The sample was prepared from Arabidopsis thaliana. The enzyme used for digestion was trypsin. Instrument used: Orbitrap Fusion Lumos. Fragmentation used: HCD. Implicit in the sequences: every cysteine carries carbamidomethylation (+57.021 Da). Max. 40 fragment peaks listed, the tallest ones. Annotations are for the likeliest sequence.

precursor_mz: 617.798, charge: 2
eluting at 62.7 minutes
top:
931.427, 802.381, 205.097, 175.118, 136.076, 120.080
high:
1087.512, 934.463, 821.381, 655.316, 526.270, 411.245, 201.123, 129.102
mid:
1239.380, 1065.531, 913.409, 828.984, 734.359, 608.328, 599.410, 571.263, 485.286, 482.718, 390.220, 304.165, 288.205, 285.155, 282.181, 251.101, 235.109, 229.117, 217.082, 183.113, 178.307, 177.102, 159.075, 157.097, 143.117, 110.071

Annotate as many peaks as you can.
802.381 is y(6), 931.427 is y(7), 120.080 is imm. F, 205.097 is b(2), 175.118 is y(1), 655.316 is y(5), 129.102 is int GV-CO, 1087.512 is y(9), 411.245 is y(3), 201.123 is int VE-CO, 526.270 is y(4), 229.117 is int VE, 157.097 is int GV, 913.409 is y(7)-H2O, 110.071 is imm. H, 177.102 is a(2), 304.165 is b(3)

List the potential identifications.
FGVEFEDVHR - 99%